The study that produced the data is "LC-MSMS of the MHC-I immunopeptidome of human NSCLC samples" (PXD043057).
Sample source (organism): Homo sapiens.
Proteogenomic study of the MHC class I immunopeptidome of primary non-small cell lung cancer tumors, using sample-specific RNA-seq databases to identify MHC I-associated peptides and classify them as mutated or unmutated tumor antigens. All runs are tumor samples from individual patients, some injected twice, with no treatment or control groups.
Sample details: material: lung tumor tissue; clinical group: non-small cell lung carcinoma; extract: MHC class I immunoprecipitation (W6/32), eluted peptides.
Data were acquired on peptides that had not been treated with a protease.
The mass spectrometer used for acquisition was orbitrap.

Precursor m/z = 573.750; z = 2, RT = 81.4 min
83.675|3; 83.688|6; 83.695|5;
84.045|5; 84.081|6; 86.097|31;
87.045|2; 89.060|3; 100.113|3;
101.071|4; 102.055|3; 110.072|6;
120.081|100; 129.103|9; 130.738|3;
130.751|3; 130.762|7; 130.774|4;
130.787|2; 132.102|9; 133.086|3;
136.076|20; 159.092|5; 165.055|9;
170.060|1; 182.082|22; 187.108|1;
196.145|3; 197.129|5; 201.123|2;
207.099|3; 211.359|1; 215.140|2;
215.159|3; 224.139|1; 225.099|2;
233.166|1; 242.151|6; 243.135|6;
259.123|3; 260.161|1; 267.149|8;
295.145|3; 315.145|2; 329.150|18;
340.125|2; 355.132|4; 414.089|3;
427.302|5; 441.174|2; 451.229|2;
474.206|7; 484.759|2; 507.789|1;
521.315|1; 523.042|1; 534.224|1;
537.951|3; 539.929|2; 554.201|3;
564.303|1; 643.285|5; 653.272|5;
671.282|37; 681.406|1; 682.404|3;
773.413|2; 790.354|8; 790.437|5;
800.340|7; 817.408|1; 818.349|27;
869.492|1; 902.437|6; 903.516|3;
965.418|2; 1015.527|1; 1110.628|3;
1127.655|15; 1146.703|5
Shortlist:
- HSDTMVFFY | confident
Backbone bonds with an ion: 6 of 8; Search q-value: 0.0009; Protein: Solute carrier family 53 member 1 (XPR1, Q9UBH6); Position in protein: 504-512; Neutral mass: 1145.485 Da
Peaks accounted for: 182.082 is y1, 329.150 is y2, 225.099 is b2, 340.125 is b3, 441.174 is b4, 671.282 is b6, 818.349 is b7, 965.418 is b8, 554.201 is b5-H2O, 653.272 is b6-H2O, 800.340 is b7-H2O, 474.206 is b8-H2O^2, 643.285 is a6, 790.354 is a7, 267.149 is int. FF-CO, 295.145 is int. FF, 110.072 is immonium H, 120.081 is immonium F, 136.076 is immonium Y